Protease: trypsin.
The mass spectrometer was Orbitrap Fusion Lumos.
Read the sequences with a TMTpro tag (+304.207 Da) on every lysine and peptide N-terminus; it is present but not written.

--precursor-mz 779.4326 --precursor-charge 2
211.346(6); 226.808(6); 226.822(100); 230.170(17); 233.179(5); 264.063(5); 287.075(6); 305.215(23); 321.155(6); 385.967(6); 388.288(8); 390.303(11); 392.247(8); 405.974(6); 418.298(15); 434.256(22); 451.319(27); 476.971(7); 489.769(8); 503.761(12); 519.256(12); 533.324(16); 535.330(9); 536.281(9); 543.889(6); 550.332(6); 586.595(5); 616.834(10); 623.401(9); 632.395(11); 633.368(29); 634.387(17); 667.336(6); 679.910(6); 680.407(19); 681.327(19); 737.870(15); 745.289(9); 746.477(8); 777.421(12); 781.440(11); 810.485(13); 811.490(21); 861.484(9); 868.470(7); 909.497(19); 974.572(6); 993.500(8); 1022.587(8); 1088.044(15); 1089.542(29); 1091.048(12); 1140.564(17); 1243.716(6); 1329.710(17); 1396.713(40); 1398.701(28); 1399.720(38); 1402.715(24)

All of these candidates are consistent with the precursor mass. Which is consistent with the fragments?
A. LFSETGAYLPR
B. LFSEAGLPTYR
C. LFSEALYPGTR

Option: B; peptide: LFSEAGLPTYR.

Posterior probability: 0.99
Ions assigned: 305.215 -> intact tag, 321.155 -> y2-17, 390.303 -> a1, 418.298 -> b1, 519.256 -> y4-17, 536.281 -> y4, 634.387 -> b3-18, 777.421 -> y7, 781.440 -> b4, 909.497 -> b6, 993.500 -> y9, 1022.587 -> b7, 1140.564 -> y10